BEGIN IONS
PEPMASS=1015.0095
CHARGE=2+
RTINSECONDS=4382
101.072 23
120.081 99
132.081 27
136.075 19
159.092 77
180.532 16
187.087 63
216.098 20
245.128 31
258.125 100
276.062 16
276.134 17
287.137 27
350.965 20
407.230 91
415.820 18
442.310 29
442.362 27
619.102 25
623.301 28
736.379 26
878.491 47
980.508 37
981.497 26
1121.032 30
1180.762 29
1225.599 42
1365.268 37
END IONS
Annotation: 407.23 -> y3+, 623.30 -> y5+, 736.38 -> y6+, 980.51 -> y8+, 1225.60 -> y11+, 258.13 -> b2+, 216.10 -> internal QS, 245.13 -> internal PF, 276.13 -> internal FQ, 287.14 -> internal QSA, 101.07 -> imm. Q, 120.08 -> imm. F, 136.08 -> imm. Y, 159.09 -> imm. W
Shortlist: {"AWFQSALSGTPFISEPYK": 0.90}
Formula: C97H137N21O27
Monoisotopic mass: 2027.9993 Da
Intensity explained: 61%
Backbone bonds with an ion: 6 of 17
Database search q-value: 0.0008
From protein: Methyl-accepting chemotaxis protein (HMPREF9195_01424, A0AA87NLM5)
Measured neutral mass: 2028.004 Da
Residues whose order the peaks leave open: A1-W2, F3-L7, S8-T10, P11-F12, S14-E15, P16-K18

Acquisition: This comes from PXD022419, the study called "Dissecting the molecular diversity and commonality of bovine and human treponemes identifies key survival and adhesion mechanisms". Experimental condition: material: cell pellet. Digestion enzyme: trypsin. Spectra were acquired on Q Exactive.